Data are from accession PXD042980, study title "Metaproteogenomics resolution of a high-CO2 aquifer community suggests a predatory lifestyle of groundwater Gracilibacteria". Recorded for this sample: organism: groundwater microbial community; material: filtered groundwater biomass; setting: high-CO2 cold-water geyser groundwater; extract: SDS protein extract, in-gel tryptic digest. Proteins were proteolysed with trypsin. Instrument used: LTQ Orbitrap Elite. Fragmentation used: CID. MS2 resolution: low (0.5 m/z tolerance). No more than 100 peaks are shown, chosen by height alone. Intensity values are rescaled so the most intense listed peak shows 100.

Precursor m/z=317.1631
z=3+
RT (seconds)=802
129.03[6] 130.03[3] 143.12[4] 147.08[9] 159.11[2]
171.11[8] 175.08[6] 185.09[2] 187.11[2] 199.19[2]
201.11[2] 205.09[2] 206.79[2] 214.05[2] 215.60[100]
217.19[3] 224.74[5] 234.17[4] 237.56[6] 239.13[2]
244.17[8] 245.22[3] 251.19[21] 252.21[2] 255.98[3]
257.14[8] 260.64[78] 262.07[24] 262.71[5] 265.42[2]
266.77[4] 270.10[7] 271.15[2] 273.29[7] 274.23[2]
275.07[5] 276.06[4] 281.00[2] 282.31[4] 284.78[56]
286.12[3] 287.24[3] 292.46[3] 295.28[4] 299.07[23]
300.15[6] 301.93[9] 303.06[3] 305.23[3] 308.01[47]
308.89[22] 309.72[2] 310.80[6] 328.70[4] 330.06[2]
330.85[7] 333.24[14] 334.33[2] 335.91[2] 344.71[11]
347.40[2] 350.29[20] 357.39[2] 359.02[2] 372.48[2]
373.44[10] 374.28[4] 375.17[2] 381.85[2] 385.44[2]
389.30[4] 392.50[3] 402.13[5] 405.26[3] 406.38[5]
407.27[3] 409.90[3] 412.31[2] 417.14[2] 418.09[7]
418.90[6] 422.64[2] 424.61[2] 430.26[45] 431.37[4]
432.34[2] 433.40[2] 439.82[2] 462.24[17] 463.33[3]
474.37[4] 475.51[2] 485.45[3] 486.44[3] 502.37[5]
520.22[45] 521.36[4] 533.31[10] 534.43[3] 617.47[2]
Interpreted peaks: 147.08: y1 | 262.07: y2 | 333.24: y3 | 430.26: y4 | 215.60: y4 2+ | 301.93: y6 2+ | 350.29: y7 2+ | 251.19: b2 | 405.26: b4 | 520.22: b5 | 260.64: b5 2+ | 344.71: b7 2+ | 431.37: y4 iso1 | 521.36: b5 iso1
Putative peptide: IHPGDPADK
Confidence in the match: near certain, 99%
PTMs: none
Elemental formula: C41H64N12O14
Monoisotopic mass: 948.4665 Da
Intensity explained: 46%
Backbone bonds with an ion: 7 of 8
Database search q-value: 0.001
Measured neutral mass: 948.467 Da
Residues the ladder does not order: I1-H2